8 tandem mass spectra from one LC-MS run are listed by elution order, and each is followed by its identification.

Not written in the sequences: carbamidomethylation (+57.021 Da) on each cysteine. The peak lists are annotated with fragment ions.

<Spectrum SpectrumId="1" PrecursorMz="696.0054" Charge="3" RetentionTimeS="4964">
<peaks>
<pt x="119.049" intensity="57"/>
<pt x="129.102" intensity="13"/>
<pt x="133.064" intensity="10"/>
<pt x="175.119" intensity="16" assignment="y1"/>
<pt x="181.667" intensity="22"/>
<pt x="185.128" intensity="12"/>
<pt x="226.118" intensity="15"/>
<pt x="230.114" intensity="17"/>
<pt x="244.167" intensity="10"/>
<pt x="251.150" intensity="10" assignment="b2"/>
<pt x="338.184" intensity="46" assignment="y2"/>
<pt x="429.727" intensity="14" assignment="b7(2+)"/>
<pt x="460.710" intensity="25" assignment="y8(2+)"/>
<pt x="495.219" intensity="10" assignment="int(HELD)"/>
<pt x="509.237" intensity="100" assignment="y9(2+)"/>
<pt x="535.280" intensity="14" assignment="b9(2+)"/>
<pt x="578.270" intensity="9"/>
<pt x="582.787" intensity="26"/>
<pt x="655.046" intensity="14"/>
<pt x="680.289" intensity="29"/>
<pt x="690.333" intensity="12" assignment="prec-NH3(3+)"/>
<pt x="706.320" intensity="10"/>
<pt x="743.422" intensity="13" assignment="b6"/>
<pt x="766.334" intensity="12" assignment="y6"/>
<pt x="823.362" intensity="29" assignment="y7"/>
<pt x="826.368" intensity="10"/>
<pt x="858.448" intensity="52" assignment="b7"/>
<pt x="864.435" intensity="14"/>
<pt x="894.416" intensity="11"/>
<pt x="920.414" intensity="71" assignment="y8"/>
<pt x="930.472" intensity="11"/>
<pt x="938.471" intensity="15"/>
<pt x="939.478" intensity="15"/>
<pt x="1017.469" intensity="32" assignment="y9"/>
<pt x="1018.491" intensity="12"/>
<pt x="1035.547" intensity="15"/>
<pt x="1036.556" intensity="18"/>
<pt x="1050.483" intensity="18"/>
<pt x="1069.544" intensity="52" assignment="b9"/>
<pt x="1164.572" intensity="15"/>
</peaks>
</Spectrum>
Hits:
#1 IHLHELDPNPPGPESDYR	confident
Precursor neutral mass: 2084.994 Da; Order not fixed by the main ion series: I1-H2, L3-L6, P8-N9, P13-D16

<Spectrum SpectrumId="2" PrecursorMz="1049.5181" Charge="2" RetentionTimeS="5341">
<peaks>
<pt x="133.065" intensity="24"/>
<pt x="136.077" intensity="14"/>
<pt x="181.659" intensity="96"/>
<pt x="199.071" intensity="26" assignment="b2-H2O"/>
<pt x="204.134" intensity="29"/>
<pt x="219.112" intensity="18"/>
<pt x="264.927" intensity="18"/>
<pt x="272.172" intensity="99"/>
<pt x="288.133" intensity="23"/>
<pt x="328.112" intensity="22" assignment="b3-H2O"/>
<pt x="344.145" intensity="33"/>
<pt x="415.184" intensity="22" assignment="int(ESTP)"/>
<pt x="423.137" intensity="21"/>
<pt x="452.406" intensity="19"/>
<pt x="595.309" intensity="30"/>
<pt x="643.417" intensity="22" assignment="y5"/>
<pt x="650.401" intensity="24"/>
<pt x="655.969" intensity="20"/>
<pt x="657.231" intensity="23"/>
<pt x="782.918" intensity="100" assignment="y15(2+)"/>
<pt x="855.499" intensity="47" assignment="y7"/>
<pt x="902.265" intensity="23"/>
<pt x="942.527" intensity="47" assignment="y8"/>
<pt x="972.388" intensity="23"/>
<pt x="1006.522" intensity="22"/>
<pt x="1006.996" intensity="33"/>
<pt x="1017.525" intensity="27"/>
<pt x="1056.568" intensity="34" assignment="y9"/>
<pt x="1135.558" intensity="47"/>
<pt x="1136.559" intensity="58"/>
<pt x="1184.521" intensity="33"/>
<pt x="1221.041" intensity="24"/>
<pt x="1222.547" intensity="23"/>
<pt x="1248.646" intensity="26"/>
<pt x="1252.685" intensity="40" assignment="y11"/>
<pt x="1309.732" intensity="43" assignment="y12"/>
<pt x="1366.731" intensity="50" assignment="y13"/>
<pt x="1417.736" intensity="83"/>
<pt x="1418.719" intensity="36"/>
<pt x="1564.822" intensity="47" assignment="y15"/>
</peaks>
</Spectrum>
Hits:
#1 DTESTPTGGPVNSPDIELLR	probable
Precursor neutral mass: 2097.022 Da; Order not fixed by the main ion series: D1-T5, P6-T7, P10-V11, P14-D15, I16-R20

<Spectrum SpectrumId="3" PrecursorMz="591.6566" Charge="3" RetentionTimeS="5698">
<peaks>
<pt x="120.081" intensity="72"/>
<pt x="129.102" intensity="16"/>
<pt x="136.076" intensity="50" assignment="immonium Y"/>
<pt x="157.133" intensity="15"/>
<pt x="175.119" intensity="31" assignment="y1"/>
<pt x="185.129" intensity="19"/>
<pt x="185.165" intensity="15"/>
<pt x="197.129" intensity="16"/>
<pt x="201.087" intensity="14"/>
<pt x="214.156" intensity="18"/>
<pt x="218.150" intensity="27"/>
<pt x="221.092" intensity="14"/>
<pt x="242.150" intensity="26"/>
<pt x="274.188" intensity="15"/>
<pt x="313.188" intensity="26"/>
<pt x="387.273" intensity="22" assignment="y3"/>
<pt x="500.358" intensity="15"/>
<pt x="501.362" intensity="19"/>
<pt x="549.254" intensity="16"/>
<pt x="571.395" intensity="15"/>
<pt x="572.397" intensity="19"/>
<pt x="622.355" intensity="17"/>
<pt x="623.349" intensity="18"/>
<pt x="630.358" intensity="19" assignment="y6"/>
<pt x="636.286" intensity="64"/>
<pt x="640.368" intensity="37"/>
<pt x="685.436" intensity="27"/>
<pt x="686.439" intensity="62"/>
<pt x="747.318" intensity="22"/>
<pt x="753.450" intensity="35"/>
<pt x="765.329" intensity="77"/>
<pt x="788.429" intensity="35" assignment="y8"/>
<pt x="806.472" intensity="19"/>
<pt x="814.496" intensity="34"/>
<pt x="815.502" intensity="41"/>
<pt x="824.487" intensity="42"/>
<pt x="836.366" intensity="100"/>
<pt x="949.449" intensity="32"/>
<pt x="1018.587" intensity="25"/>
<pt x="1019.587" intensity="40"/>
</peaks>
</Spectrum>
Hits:
#1 EYQPVLVGVGTGADVLR	probable
Precursor neutral mass: 1771.948 Da; Order not fixed by the main ion series: E1-V9, G10-T11, G12-D14, V15-L16

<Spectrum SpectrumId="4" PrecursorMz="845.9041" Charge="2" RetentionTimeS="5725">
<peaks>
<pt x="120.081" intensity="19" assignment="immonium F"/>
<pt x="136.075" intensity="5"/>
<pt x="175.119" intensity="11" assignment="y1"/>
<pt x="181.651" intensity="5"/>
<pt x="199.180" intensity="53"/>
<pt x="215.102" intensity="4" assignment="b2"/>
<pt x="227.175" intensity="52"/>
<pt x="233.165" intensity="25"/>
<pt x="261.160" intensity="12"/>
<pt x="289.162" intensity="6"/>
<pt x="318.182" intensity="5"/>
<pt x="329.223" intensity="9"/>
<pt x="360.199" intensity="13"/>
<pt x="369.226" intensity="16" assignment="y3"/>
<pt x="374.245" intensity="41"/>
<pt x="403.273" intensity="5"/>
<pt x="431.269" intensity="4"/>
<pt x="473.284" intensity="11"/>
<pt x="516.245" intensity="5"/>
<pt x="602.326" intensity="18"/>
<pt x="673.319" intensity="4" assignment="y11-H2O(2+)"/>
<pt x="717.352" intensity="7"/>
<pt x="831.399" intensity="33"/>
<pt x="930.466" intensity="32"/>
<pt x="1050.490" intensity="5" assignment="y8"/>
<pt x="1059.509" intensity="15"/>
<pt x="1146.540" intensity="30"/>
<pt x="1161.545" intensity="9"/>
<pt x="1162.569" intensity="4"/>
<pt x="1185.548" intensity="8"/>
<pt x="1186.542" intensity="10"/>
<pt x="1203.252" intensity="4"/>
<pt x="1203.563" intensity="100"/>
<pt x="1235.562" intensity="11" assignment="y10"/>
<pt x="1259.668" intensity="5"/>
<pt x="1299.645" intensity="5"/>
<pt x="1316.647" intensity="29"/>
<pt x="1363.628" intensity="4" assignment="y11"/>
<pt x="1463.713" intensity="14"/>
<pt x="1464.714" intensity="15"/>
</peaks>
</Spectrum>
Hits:
#1 DVLQGQCTFSWPPR	probable
Precursor neutral mass: 1689.794 Da; Order not fixed by the main ion series: D1-V2, G5-Q6, C7-W11
Probable co-eluting peptide: IIFLGSEVNDEIANR, 2+, precursor 845.44. Ions: 227.175 is b2; 289.162 is y2; 360.199 is y3; 374.245 is b3; 473.284 is y4; 602.326 is y5; 717.352 is y6; 831.399 is y7; 930.466 is y8; 1059.509 is y9; 1146.540 is y10; 1203.563 is y11; 1316.647 is y12; 1463.713 is y13

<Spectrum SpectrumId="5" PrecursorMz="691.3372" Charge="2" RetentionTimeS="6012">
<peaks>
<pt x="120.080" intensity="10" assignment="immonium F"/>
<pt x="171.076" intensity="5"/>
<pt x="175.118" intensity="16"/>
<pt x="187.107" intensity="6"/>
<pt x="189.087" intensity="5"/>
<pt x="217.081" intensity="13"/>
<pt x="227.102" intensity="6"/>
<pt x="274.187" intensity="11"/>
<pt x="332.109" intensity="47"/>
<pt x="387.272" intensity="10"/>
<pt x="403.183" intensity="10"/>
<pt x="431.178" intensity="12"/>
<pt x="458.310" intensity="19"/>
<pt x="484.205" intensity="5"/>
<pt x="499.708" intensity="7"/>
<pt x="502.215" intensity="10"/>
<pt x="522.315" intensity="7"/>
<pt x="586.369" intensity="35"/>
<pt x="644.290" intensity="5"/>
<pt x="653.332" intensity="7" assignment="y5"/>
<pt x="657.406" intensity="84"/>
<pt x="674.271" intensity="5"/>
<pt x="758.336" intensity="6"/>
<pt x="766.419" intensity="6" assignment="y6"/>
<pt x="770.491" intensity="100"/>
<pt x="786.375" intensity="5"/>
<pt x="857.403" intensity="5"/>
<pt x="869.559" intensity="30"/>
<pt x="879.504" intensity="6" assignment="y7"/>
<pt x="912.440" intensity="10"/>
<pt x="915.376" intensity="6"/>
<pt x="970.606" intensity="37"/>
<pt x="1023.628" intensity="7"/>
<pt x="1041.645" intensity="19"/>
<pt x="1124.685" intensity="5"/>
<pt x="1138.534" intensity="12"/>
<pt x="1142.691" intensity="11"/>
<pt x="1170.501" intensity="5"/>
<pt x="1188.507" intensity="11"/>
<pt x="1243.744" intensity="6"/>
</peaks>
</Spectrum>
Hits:
#1 SDNGELLFLDMK	probable
Precursor neutral mass: 1380.660 Da; Order not fixed by the main ion series: S1-E5, F8-K12

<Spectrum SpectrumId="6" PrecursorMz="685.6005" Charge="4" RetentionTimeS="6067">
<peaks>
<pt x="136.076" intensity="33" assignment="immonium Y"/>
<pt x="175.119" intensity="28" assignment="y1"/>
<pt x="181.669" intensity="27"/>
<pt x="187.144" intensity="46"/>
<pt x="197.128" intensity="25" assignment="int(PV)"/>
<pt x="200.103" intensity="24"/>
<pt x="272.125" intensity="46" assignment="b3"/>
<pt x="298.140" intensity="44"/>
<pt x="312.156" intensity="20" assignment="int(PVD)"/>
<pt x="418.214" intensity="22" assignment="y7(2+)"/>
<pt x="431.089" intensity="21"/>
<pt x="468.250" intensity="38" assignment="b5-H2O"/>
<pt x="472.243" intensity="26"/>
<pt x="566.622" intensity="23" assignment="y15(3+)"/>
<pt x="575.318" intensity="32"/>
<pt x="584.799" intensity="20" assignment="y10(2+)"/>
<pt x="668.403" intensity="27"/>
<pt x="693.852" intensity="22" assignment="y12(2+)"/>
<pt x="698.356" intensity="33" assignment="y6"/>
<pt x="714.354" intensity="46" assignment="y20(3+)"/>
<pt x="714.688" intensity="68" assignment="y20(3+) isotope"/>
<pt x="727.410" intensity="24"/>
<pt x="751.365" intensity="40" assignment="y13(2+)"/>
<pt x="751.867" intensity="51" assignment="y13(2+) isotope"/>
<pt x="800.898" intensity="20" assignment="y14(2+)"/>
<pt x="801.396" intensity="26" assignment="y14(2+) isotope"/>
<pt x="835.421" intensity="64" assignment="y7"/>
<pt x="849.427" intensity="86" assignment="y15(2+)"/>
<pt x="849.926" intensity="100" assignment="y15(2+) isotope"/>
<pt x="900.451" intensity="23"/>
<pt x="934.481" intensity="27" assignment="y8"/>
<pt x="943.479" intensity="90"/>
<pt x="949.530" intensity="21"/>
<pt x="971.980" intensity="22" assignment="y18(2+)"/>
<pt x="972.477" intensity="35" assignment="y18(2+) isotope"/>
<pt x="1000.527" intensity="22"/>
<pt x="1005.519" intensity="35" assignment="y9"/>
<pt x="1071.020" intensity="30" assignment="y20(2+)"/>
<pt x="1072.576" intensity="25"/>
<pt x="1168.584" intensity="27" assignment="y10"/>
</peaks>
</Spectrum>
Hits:
#1 GDVITLPTGSTPVDFAYAVHTEVGHR	confident
Precursor neutral mass: 2738.373 Da; Order not fixed by the main ion series: G1-V3, I4-L6, P7-T8, G9-T11, F15-A16, T21-H25

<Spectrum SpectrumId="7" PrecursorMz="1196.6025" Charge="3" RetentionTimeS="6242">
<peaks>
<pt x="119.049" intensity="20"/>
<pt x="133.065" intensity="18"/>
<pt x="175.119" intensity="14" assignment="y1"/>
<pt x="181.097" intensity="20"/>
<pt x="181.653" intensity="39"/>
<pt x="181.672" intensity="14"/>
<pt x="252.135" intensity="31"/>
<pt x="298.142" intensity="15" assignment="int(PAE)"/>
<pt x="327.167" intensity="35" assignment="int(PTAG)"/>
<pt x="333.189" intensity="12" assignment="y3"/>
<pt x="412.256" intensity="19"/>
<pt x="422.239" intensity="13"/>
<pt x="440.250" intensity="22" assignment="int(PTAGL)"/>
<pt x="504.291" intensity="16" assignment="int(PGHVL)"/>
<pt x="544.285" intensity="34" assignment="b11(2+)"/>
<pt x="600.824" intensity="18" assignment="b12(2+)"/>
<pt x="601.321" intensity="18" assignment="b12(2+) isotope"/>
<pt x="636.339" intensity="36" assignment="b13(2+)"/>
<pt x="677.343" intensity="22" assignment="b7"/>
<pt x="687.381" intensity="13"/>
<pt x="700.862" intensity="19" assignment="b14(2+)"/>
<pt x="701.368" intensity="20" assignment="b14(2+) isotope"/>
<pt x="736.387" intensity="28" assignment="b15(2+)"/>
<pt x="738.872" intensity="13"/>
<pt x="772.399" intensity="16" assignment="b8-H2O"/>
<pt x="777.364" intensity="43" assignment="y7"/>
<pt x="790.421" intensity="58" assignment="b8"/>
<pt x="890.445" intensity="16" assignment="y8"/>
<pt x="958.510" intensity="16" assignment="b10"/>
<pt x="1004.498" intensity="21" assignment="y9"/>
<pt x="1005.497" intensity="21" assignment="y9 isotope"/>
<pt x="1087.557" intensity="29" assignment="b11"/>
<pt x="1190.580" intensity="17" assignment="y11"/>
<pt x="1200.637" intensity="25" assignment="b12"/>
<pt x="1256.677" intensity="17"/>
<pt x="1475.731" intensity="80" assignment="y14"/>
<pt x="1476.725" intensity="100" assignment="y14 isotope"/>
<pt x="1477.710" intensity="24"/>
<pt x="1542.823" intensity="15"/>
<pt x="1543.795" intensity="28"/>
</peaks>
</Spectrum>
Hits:
#1 TGQPGHVLPAEIAEAAPTAGLMPTSSVNLGNWSASR	probable
Precursor neutral mass: 3586.786 Da; Order not fixed by the main ion series: T1-V7, P9-A10, A16-M22, P23-S25, S26-V27, G30-S33, A34-S35

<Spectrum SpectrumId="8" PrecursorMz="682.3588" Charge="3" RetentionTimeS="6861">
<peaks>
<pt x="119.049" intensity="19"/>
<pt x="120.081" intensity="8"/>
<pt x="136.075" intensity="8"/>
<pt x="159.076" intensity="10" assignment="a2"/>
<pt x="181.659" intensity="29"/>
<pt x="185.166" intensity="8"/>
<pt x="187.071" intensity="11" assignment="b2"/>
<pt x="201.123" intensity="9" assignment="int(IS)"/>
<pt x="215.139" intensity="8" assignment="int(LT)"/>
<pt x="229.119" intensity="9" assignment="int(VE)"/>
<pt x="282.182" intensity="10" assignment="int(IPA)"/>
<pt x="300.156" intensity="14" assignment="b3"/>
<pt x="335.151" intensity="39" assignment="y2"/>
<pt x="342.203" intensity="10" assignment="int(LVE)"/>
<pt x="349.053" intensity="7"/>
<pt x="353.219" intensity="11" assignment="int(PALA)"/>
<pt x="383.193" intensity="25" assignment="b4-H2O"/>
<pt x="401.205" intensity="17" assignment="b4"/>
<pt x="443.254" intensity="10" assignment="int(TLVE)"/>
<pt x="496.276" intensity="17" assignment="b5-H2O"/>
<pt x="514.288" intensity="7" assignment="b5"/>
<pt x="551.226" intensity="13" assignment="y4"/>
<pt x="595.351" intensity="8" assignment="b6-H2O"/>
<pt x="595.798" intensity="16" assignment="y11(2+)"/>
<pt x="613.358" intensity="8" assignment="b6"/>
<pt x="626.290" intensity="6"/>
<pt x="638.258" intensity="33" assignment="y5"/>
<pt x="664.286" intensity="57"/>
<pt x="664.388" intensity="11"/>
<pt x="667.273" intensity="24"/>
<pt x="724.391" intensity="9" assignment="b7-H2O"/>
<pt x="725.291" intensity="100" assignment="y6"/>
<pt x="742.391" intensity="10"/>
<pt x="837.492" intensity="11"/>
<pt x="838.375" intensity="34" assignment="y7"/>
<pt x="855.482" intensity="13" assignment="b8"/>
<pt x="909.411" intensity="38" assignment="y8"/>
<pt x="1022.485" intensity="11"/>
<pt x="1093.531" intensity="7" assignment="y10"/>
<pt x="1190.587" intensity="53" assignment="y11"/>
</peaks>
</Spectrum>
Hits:
#1 DALTLVEIPALAISSTDCR	confident
Precursor neutral mass: 2044.055 Da; Order not fixed by the main ion series: D1-A2, E7-I8, A10-L11, T16-D17, C18-R19

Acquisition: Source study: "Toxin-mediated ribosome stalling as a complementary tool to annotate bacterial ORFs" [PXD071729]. Sampled organism(s): Mycobacterium tuberculosis H37Rv. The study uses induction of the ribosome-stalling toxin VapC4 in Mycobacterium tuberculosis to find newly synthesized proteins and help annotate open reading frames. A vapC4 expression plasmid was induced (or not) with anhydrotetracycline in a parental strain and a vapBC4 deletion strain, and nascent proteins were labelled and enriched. Protease: trypsin. Instrument: Orbitrap Eclipse.